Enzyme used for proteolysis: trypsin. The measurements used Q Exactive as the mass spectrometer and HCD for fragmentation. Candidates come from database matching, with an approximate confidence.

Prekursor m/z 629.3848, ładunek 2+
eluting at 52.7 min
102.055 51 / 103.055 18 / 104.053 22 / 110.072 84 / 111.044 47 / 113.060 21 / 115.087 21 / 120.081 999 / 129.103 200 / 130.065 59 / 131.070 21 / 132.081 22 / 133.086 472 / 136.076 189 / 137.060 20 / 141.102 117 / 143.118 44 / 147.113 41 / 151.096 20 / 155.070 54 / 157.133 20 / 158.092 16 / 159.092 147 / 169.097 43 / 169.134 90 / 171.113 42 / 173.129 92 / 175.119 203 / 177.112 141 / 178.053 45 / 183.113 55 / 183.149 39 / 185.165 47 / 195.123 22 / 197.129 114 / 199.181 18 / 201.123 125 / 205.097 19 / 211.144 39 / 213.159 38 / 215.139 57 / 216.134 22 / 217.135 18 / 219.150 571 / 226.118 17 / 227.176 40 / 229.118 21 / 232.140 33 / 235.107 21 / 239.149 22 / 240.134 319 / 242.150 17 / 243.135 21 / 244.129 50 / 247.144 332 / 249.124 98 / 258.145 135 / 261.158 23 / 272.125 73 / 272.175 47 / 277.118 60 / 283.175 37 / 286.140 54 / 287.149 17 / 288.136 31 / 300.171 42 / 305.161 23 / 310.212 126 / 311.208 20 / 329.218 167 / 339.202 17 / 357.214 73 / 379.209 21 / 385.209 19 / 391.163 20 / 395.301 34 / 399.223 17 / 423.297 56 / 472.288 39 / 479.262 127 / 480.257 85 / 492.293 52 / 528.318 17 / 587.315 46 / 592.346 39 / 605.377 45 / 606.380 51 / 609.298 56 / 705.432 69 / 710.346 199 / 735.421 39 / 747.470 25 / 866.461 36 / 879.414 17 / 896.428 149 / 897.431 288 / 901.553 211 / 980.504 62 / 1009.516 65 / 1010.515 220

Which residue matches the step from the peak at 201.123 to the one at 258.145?
Peak-to-peak difference 57.022; matches glycine (G), residue mass 57.021.

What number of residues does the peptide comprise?
12 amino acid residues.

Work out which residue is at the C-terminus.
Lysine, written K.

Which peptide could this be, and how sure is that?
- LSGVPVLIFANK: secure

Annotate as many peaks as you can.
120.081 [F immonium], 129.103 [y1-H2O], 147.113 [y1], 173.129 [a2], 183.113 [b2-H2O], 201.123 [b2], 240.134 [b3-H2O], 244.129 [y2-NH3], 258.145 [b3], 261.158 [y2], 310.212 [internal PVL], 329.218 [a4], 339.202 [b4-H2O], 357.214 [b4], 423.297 [internal PVLI], 479.262 [y4], 592.346 [y5], 705.432 [y6], 901.553 [y8]
Another precursor seems to contribute: FVIWTESAFR, charge 2, m/z 628.33; its peaks: 175.119 [y1], 247.144 [b2], 480.257 [y4], 609.298 [y5], 710.346 [y6], 896.428 [y7], 1009.516 [y8]